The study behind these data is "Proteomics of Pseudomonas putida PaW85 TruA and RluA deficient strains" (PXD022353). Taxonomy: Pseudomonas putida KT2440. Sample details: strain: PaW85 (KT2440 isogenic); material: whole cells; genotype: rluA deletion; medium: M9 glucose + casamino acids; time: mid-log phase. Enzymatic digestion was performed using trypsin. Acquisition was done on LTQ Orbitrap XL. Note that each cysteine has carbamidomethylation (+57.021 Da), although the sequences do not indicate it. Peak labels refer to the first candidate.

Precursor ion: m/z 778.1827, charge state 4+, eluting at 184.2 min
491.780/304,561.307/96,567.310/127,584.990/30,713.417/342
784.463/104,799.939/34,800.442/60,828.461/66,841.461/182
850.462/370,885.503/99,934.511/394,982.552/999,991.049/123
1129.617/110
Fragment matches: y10^2+ (491.780) | b17^3+ (567.310) | y7 (713.417) | b16^2+ (799.939) | b16^2+ isotope (800.442) | b17-H2O^2+ (841.461) | b17^2+ (850.462) | y9 (885.503) | b19^2+ (934.511) | y10 (982.552) | b20^2+ (991.049) | y11 (1129.617)
Proposed sequence: GLKPLAVIHGHAAFADTPALFPTAPIGAIDK
Match confidence: 90%
Modifications: none | Theoretical neutral mass: 3108.7124 Da | Precursor error: -3.4 ppm | Intensity explained: 91% | Bond coverage: 7 of 30 | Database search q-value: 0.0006 | Measured neutral mass: 3108.702 Da | Order taken from the database: G1-D16, P18-A19, T23-A24, P25-K31